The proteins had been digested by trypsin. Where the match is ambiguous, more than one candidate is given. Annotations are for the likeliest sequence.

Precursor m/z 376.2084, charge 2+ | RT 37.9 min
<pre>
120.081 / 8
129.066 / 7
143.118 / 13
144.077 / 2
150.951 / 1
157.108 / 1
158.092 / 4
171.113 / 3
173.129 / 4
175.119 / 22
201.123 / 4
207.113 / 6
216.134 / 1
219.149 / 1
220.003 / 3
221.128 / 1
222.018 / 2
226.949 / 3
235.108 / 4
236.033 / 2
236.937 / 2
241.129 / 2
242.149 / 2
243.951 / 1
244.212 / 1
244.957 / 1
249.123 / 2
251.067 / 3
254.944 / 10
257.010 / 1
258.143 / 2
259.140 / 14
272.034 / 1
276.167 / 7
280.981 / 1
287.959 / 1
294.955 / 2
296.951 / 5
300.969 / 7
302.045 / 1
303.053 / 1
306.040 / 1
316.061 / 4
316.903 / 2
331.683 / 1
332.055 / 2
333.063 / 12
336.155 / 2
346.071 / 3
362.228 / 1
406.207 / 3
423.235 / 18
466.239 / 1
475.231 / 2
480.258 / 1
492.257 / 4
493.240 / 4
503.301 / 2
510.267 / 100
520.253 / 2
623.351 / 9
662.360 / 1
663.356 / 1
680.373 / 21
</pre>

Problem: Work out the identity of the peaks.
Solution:
- 175.119: y1
- 276.167: y2
- 423.235: y3
- 510.267: y4
- 623.351: y5
- 680.373: y6
- 129.066: b2
- 242.149: b3
- 157.108: y1-H2O
- 158.092: y1-NH3
- 259.140: y2-NH3
- 406.207: y3-NH3
- 492.257: y4-H2O
- 493.240: y4-NH3
- 662.360: y6-H2O
- 331.683: y6-H2O++
- 143.118: GI-CO internal
- 171.113: GI internal
- 173.129: IS-CO internal
- 201.123: IS internal
- 207.113: SF-CO internal
- 221.128: FT-CO internal
- 235.108: SF internal
- 249.123: FT internal
- 258.143: GIS internal
- 336.155: SFT internal
- 120.081: Imm-F

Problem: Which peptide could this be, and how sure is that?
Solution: AGISFTR (0.99)

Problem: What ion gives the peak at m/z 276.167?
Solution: m/z 276.167 is y2: the last 2 residues (TR), charge 1+.